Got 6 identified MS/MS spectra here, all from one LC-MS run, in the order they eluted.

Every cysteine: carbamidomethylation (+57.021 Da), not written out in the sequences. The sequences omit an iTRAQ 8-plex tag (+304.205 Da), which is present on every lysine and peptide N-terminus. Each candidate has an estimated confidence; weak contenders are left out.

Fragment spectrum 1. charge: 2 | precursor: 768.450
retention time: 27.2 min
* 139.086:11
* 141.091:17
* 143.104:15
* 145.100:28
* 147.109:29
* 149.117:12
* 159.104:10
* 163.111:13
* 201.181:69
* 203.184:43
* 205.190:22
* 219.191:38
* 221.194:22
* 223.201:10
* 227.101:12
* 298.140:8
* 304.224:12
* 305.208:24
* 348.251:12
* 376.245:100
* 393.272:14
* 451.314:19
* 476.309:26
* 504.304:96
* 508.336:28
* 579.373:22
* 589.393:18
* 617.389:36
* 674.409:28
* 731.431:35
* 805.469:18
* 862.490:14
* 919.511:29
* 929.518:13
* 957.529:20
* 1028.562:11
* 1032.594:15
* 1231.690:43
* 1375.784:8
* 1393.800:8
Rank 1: AQLGGPEAGK, 0.99
Mods: only the fixed ones
Formula: C53[13C]14H114N18[15N]2O20
Peak annotations:
internal PE	227.101
internal PEA	298.140
tag ion	305.208
a1	348.251
b1	376.245
y1	451.314
a2	476.309
b2	504.304
y2	508.336
y3	579.373
a3	589.393
b3	617.389
b4	674.409
b5	731.431
y5	805.469
y6	862.490
y7	919.511
b7	957.529
b8	1028.562
y8	1032.594

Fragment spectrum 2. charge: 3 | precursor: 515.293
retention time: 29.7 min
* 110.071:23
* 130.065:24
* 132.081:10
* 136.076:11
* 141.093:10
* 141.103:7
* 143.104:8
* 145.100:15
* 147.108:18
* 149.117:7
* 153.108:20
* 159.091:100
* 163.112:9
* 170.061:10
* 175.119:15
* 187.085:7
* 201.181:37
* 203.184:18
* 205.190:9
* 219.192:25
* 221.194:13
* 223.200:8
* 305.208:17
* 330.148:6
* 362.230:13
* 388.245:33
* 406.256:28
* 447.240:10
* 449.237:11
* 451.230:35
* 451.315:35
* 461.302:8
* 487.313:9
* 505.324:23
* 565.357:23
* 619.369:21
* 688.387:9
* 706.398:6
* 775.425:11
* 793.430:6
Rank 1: TVNSSWNK, 0.99
Mods: only the fixed ones
Formula: C54[13C]14H110N18[15N]2O20
Peak annotations:
imm W	159.091
tag ion	305.208
b1	406.256
y1	451.315
b2-H2O	487.313
b2	505.324
y2	565.357
b3	619.369
b4-H2O	688.387
b4	706.398
b5-H2O	775.425
b5	793.430

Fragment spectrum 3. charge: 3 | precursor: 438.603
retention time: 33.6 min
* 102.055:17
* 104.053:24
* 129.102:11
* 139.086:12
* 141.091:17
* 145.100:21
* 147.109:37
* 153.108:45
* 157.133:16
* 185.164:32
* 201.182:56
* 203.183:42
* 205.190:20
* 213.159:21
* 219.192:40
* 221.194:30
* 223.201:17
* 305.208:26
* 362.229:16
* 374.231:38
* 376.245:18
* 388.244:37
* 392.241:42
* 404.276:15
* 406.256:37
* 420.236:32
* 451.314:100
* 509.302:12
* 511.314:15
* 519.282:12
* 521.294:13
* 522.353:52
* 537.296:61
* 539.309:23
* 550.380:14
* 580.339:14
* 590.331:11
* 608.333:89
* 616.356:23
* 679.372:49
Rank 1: TMAALAK, 0.99
Mods: only the fixed ones
Formula: C44[13C]14H104N14[15N]2O15S
Peak annotations:
imm M	104.053
tag ion	305.208
b1	406.256
y1	451.314
a2	509.302
b2-H2O	519.282
y2	522.353
b2	537.296
a3	580.339
b3-H2O	590.331
b3	608.333
b4	679.372

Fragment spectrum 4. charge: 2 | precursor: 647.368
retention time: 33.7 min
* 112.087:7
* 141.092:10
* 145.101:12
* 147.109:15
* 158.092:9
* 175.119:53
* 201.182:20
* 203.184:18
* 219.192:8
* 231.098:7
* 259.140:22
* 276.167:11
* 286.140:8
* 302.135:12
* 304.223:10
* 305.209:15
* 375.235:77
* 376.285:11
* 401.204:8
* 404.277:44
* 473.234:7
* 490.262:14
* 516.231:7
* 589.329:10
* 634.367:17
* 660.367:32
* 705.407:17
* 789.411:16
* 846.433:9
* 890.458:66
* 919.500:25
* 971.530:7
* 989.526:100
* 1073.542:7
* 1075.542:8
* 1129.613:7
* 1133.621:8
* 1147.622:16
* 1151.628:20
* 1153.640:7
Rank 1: VTEAVDVTR, 0.99
Mods: only the fixed ones
Formula: C48[13C]7H96N15[15N]O19
Peak annotations:
imm R-NH3	112.087
y1-NH3	158.092
y1	175.119
internal TE	231.098
y2-NH3	259.140
y2	276.167
internal AVD	286.140
internal TEA	302.135
y3	375.235
a1	376.285
internal TEAV	401.204
b1	404.277
y4-NH3	473.234
y4	490.262
y5	589.329
b3	634.367
y6	660.367
b4	705.407
y7	789.411
y8	890.458
b6	919.500

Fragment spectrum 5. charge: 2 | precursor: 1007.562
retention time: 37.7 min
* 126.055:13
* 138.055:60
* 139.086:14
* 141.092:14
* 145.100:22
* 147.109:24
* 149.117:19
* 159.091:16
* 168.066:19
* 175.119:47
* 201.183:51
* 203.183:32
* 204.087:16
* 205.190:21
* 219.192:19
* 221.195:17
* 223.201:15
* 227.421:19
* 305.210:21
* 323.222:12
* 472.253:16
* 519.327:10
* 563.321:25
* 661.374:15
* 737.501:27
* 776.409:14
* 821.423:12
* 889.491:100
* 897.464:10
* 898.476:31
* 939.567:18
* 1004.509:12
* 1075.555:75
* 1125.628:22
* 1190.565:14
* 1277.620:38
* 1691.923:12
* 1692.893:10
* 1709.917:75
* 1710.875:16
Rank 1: KSDADLTWNSLR, 0.99
Mods: only the fixed ones
Formula: C74[13C]14H144N24[15N]2O27
Peak annotations:
imm W	159.091
y1	175.119
tag ion	305.210
y4-NH3	472.253
b7-H2O^2	661.374
b1	737.501
y6	776.409
y7	889.491
b3	939.567
y8	1004.509
y9	1075.555
b5	1125.628
y10	1190.565
y11	1277.620
b10-NH3	1709.917

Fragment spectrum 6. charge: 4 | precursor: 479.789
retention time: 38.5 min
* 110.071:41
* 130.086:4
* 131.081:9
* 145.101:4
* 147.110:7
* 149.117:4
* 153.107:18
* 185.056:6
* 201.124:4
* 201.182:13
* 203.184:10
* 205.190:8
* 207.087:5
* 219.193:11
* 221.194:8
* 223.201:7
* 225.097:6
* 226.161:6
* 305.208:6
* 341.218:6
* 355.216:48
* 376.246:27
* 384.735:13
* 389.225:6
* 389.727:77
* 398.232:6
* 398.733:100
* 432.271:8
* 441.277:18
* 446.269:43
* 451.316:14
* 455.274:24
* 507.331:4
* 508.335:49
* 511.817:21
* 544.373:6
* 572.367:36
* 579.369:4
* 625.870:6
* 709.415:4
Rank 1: APVHSILLDSAGK, 0.99
Mods: only the fixed ones
Formula: C72[13C]14H146N22[15N]2O24
From protein: All-trans-retinol 13,14-reductase (RETSAT, A0A452DUL4)
Peak annotations:
imm H	110.071
internal SI	201.124
internal HS-H2O	207.087
internal HS	225.097
y1^2	226.161
tag ion	305.208
b4^2	355.216
b1	376.246
b5-H2O^2	389.727
b5^2	398.733
b6-H2O^2	446.269
y1	451.316
b6^2	455.274
y2	508.335
b7^2	511.817
a3	544.373
b3	572.367
y3	579.369
b9^2	625.870

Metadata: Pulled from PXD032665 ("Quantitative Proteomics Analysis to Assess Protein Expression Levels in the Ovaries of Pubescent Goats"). Taxon: Capra hircus. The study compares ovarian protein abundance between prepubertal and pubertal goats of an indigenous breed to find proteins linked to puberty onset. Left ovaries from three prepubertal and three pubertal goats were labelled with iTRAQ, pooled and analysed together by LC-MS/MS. Conditions of this sample: strain: Anhui white goat; material: ovary; itraq mix: prepubertal and pubertal ovaries. Digestion was done with trypsin. MS/MS acquired on Q Exactive HF.